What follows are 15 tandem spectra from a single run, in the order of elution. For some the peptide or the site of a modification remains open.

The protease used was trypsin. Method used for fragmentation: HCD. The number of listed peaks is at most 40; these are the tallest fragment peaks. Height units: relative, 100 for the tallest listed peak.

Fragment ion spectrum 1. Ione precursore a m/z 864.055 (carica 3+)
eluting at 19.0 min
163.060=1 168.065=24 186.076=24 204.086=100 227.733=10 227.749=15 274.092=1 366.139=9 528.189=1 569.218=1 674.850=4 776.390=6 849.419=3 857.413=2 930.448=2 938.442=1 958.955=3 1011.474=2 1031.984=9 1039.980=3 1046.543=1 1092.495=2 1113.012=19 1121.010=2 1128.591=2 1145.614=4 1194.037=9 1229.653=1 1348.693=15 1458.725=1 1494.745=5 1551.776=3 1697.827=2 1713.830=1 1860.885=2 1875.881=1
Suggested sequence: unassigned

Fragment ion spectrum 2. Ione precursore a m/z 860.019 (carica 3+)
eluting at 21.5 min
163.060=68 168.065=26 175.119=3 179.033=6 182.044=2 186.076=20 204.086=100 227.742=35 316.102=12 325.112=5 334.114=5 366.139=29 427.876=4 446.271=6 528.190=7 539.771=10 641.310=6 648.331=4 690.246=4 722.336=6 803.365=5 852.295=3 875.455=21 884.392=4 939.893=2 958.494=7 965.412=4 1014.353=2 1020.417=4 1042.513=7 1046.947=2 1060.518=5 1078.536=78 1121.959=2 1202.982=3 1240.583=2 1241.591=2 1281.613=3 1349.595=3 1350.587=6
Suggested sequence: N[Glycan:HexNAc2Hex8]LSDSLAR
Confidence in the match: probable, 90%
Chemical formula: C99H168N14O64; Theoretical neutral mass: 2577.0322 Da; Share of listed intensity explained: 64%; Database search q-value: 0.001
Assignments:
168.065	ox HexNAc-2H2O
175.119	y1+
186.076	ox HexNAc-H2O
204.086	ox HexNAc
366.139	ox HexHexNAc
427.876	Y2+++
446.271	y4+
528.190	ox Hex2HexNAc
539.771	Y1++
641.310	Y2++
648.331	y6+
722.336	Y3++
803.365	Y4++
875.455	Y0+
884.392	Y5++
1078.536	Y1+
1281.613	Y2+

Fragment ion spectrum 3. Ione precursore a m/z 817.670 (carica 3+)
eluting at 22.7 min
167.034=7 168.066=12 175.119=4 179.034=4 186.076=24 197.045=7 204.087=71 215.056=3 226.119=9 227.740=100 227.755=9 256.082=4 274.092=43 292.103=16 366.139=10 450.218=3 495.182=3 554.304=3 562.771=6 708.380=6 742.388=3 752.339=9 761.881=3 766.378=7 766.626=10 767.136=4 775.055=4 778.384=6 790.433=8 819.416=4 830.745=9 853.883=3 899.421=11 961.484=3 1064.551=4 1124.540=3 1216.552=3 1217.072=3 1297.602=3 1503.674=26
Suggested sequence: none found

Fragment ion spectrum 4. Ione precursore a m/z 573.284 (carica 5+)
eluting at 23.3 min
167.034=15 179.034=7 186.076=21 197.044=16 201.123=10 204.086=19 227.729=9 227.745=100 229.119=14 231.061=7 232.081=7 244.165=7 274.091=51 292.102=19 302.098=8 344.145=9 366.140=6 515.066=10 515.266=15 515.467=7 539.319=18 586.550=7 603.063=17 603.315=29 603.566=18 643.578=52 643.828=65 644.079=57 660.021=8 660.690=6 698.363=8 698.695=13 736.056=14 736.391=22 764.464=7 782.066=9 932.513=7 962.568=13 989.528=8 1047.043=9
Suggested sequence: unassigned

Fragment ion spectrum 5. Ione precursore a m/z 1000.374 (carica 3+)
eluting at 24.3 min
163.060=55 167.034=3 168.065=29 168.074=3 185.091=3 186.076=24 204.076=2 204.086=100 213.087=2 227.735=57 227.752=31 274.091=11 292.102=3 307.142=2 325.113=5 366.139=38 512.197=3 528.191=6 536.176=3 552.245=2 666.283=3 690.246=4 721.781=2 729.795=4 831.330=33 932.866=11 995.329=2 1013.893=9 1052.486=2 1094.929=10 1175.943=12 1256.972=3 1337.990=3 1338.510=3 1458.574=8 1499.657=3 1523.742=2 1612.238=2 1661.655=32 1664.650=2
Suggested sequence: DPYC[Carbamidomethyl]AWNGSTC[Carbamidomethyl]K with an N-glycan of about 1541 Da, composition not settled
Confidence in the match: probable, 90%
Assignments:
168.065	ox HexNAc-2H2O
185.091	a2+
186.076	ox HexNAc-H2O
204.086	ox HexNAc
213.087	b2+
307.142	y2+
366.139	ox HexHexNAc
528.191	ox Hex2HexNAc
536.176	b4+
552.245	y5+
666.283	y6+
729.795	Y0++
831.330	Y1++
932.866	Y2++
1013.893	Y3++
1094.929	Y4++
1175.943	Y5++
1458.574	Y0+
1661.655	Y1+

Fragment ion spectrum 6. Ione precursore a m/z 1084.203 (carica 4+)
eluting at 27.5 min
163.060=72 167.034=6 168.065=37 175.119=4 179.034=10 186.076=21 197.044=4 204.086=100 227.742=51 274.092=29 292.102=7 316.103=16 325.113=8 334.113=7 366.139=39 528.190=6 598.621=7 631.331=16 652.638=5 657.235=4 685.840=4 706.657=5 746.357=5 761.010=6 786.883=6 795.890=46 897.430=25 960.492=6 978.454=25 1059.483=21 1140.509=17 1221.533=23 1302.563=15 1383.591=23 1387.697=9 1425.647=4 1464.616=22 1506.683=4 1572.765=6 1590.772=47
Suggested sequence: EANLTLDGYVHR, glycosylated (about 2944 Da of glycan, composition uncertain), taking the precursor as the M+2 isotope peak
Confidence in the match: probable, 90%
Assignments:
168.065	ox HexNAc-2H2O
175.119	y1+
186.076	ox HexNAc-H2O
204.086	ox HexNAc
274.092	ox NeuAc-H2O
292.102	ox NeuAc
366.139	ox HexHexNAc
528.190	ox Hex2HexNAc
598.621	Y2+++
631.331	y5+
652.638	Y3+++
657.235	ox HexHexNAcNeuAc
706.657	Y4+++
746.357	y6+
795.890	Y1++
897.430	Y2++
960.492	y8+
978.454	Y3++
1059.483	b10-NH3+
1140.509	Y5++
1387.697	Y0+
1590.772	Y1+

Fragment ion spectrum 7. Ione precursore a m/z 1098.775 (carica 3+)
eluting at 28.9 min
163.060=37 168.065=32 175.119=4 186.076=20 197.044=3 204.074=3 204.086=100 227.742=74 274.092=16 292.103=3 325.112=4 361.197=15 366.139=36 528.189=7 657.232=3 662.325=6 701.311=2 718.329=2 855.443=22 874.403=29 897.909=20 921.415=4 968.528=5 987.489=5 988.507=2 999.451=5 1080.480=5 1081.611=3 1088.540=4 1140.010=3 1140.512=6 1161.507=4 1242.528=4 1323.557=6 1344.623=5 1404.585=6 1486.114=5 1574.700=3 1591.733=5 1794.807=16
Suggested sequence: SSSNQTLPDSVDWR, glycosylated (about 1703 Da of glycan, composition uncertain)
Confidence in the match: probable, 90%
Assignments:
168.065	ox HexNAc-2H2O
175.119	y1+
186.076	ox HexNAc-H2O
204.086	ox HexNAc
361.197	y2+
366.139	ox HexHexNAc
528.189	ox Hex2HexNAc
662.325	y5+
701.311	b7-NH3+
718.329	b7+
874.403	y7+
897.909	Y1++
987.489	y8+
1080.480	Y3++
1088.540	y9+
1161.507	Y4++
1242.528	Y5++
1591.733	Y0+
1794.807	Y1+

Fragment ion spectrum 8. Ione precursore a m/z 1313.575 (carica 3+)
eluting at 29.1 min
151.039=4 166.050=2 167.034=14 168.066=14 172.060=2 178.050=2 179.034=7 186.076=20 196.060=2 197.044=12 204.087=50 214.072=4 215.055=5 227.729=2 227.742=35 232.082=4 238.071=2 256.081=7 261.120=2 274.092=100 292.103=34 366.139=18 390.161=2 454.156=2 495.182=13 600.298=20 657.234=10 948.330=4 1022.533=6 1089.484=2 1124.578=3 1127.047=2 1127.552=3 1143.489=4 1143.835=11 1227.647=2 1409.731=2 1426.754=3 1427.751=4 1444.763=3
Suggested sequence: none found

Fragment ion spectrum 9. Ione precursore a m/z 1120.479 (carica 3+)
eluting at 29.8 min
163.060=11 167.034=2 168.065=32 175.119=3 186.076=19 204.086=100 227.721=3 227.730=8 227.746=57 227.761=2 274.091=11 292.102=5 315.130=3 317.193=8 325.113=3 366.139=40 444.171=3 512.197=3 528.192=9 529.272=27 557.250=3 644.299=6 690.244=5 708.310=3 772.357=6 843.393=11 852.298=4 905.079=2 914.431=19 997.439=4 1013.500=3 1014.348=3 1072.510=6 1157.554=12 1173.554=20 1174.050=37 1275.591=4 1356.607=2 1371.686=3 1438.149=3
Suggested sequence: no peptide assigned

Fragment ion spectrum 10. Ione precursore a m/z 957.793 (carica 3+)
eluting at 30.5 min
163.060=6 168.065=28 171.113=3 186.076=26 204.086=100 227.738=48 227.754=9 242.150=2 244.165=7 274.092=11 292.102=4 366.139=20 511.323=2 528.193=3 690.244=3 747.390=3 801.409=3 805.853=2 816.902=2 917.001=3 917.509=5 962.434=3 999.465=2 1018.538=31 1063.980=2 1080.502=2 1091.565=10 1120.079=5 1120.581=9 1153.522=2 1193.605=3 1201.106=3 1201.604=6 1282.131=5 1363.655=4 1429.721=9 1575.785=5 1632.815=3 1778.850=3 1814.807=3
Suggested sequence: AVAYGEKNLTFQGPLPK carrying about 1038 Da of N-glycan of unsettled composition
Confidence in the match: probable, 90%
Assignments:
168.065	ox HexNAc-2H2O
171.113	b2+
186.076	ox HexNAc-H2O
204.086	ox HexNAc
242.150	b3+
244.165	y2+
366.139	ox HexHexNAc
511.323	y5+
528.193	ox Hex2HexNAc
917.001	Y0++
917.509	Y0++ iso1
1018.538	Y1++
1091.565	Y1+Fuc++
1120.079	Y2++
1120.581	Y2++ iso1
1201.106	Y3++
1201.604	Y3++ iso1
1282.131	Y4++

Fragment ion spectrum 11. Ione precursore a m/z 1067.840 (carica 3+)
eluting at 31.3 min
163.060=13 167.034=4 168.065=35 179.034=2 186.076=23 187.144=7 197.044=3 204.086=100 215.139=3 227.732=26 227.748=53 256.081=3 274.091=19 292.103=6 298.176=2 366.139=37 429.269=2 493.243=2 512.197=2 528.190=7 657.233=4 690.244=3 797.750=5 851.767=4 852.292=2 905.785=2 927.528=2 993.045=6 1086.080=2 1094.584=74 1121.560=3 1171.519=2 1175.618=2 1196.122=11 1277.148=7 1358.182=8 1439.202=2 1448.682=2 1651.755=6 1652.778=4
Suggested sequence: TLTLVENRPIQLNC[Carbamidomethyl]SVK, glycosylated (about 1216 Da of glycan, composition uncertain)
Confidence in the match: probable, 90%
Assignments:
168.065	ox HexNAc-2H2O
186.076	ox HexNAc-H2O
187.144	a2+
204.086	ox HexNAc
215.139	b2+
298.176	b3-H2O+
366.139	ox HexHexNAc
429.269	b4+
493.243	y4+
528.190	ox Hex2HexNAc
797.750	Y2+++
851.767	Y3+++
905.785	Y4+++
927.528	b8+
993.045	Y0++
1094.584	Y1++
1196.122	Y2++
1277.148	Y3++
1358.182	Y4++
1439.202	Y5++

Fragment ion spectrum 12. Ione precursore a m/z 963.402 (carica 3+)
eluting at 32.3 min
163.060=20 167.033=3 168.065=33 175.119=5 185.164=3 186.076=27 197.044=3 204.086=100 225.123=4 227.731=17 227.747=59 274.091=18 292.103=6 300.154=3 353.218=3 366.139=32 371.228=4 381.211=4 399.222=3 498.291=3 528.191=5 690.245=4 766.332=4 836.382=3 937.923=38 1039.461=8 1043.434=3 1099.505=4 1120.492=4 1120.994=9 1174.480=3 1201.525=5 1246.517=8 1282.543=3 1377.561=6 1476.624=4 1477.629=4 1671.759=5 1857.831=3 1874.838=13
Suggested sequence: ELGVVMYNC[Carbamidomethyl]SC[Carbamidomethyl]LAR, glycosylated (about 1216 Da of glycan, composition uncertain)
Confidence in the match: probable, 90%
Assignments:
168.065	ox HexNAc-2H2O
175.119	y1+
186.076	ox HexNAc-H2O
204.086	ox HexNAc
225.123	b2-H2O+
300.154	b3+
366.139	ox HexHexNAc
371.228	a4+
381.211	b4-H2O+
399.222	b4+
498.291	b5+
528.191	ox Hex2HexNAc
766.332	y6+
836.382	Y0++
937.923	Y1++
1039.461	Y2++
1043.434	y8+
1120.492	Y3++
1120.994	Y3++ iso1
1174.480	y9+
1201.525	Y4++
1282.543	Y5++
1671.759	Y0+
1874.838	Y1+

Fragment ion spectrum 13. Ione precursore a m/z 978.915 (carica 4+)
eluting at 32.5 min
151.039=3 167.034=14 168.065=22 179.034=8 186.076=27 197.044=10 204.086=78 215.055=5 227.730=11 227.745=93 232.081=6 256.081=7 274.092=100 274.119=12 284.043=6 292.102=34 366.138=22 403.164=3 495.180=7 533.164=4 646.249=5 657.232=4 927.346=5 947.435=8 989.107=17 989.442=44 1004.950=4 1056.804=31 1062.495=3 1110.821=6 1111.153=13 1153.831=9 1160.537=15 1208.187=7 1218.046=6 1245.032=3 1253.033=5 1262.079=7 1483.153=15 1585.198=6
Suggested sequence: no reliable match

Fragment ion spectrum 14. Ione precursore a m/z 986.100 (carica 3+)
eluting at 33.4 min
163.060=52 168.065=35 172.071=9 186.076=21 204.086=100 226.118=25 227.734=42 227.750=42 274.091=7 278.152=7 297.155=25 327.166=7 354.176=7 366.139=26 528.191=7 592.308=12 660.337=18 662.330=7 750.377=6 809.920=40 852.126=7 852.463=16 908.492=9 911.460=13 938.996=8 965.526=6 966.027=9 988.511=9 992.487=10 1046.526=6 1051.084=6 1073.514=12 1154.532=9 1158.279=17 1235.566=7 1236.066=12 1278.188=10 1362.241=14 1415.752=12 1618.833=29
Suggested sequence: LSN[Glycan:HexNAc2Hex7]ITNIGPLDMK
Confidence in the match: probable, 90%
Chemical formula: C119H202N18O65S; Theoretical neutral mass: 2955.2775 Da; Share of listed intensity explained: 52%; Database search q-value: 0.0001
Assignments:
168.065	ox HexNAc-2H2O
186.076	ox HexNAc-H2O
204.086	ox HexNAc
278.152	y2+
297.155	b3-H2O+
366.139	ox HexHexNAc
528.191	ox Hex2HexNAc
660.337	y6+
809.920	Y1++
911.460	Y2++
988.511	y9+
992.487	Y3++
1073.514	Y4++
1154.532	Y5++
1415.752	Y0+
1618.833	Y1+

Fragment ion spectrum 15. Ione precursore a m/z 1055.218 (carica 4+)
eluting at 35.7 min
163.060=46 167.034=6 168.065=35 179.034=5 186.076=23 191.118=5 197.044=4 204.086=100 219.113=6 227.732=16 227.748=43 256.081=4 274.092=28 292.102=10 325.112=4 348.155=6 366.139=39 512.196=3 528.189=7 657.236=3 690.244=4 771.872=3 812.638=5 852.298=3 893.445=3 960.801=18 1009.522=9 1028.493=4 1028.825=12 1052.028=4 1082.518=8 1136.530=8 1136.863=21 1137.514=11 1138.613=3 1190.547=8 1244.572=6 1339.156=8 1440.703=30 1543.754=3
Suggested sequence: no reliable match